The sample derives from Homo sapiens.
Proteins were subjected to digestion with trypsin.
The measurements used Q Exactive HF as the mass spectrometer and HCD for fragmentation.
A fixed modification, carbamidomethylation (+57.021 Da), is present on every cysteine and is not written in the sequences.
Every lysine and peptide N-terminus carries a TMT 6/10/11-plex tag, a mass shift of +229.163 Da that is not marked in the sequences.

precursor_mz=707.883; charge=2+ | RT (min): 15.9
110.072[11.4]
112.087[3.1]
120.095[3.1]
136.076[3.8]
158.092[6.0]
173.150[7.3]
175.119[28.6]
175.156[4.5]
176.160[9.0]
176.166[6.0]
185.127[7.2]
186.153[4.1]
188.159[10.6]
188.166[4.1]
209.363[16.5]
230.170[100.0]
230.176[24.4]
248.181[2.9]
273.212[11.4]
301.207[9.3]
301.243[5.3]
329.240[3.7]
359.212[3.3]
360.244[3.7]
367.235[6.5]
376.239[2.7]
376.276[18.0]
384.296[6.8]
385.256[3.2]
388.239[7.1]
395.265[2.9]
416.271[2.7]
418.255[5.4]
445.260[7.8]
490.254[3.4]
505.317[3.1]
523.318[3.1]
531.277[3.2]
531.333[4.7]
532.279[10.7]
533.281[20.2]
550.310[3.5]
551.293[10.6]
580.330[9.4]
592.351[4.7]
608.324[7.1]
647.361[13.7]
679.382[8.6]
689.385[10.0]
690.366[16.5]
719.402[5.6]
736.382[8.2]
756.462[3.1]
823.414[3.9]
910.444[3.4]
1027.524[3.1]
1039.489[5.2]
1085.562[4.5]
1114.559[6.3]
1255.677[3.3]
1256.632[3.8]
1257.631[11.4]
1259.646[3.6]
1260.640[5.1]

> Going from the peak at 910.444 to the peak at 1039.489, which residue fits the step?
The difference is 129.045, which corresponds to glutamine (Q) with deamidation, residue mass 129.043.

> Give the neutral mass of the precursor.
1413.751 Da = 2 × (m/z − 1.00728).

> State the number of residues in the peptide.
9 residues in total.

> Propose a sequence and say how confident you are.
{"ASGYQSSQ(+0.98)K": "99%"}

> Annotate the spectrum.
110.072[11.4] unassigned
112.087[3.1] unassigned
120.095[3.1] unassigned
136.076[3.8] immonium Y
158.092[6.0] unassigned
173.150[7.3] unassigned
175.119[28.6] unassigned
175.156[4.5] unassigned
176.160[9.0] unassigned
176.166[6.0] unassigned
185.127[7.2] unassigned
186.153[4.1] unassigned
188.159[10.6] unassigned
188.166[4.1] unassigned
209.363[16.5] unassigned
230.170[100.0] cleaved tag
230.176[24.4] unassigned
248.181[2.9] unassigned
273.212[11.4] a1+
301.207[9.3] b1+
301.243[5.3] unassigned
329.240[3.7] unassigned
359.212[3.3] unassigned
360.244[3.7] a2+
367.235[6.5] unassigned
376.239[2.7] unassigned
376.276[18.0] y1+
384.296[6.8] unassigned
385.256[3.2] unassigned
388.239[7.1] b2+
395.265[2.9] unassigned
416.271[2.7] unassigned
418.255[5.4] unassigned
445.260[7.8] b3+
490.254[3.4] unassigned
505.317[3.1] y2+
523.318[3.1] unassigned
531.277[3.2] unassigned
531.333[4.7] unassigned
532.279[10.7] unassigned
533.281[20.2] unassigned
550.310[3.5] unassigned
551.293[10.6] unassigned
580.330[9.4] a4+
592.351[4.7] y3+
608.324[7.1] b4+
647.361[13.7] unassigned
679.382[8.6] y4+
689.385[10.0] unassigned
690.366[16.5] unassigned
719.402[5.6] unassigned
736.382[8.2] b5+
756.462[3.1] unassigned
823.414[3.9] b6+
910.444[3.4] b7+
1027.524[3.1] y7+
1039.489[5.2] b8+
1085.562[4.5] unassigned
1114.559[6.3] y8+
1255.677[3.3] unassigned
1256.632[3.8] unassigned
1257.631[11.4] unassigned
1259.646[3.6] unassigned
1260.640[5.1] unassigned

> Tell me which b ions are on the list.
b1, b2, b3, b4, b5, b6, b7 and b8.